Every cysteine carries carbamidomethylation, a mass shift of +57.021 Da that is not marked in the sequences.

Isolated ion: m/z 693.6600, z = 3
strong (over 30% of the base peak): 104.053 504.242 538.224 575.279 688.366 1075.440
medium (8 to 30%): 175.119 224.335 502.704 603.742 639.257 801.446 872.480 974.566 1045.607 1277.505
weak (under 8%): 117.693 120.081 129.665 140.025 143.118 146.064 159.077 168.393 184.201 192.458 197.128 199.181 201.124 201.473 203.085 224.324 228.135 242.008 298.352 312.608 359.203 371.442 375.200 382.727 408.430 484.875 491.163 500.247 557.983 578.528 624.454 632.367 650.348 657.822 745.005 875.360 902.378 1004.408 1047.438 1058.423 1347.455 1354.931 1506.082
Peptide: (carb)-MDNSGKEAEAMALLAEAER
Confidence in the match: 0.90
PTMs: carbamylation on the N-terminus
Formula: C83H139N25O33S2
Theoretical neutral mass: 2077.9409 Da
Precursor error: +8.3 ppm
Backbone bonds with an ion: 8 of 18
Observed mass: 2077.958 Da
Marked peaks: 104.053 immonium M, 175.119 y1, 203.085 int AM, 375.200 y3, 491.163 b4, 504.242 y4, 575.279 y5, 688.366 y6, 801.446 y7, 872.480 y8, 1058.423 b10-H2O

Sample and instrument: This one is from Homo sapiens. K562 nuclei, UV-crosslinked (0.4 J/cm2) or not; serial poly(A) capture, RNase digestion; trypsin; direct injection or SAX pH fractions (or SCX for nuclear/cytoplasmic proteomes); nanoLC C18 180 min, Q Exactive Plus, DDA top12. Conditions of this sample: strain: K562; material: cytoplasmic fraction; extract: total protein; method: nanoLC-MS/MS Q Exactive Plus, data-dependent. Proteolysis: trypsin. Note that fragmentation was by HCD.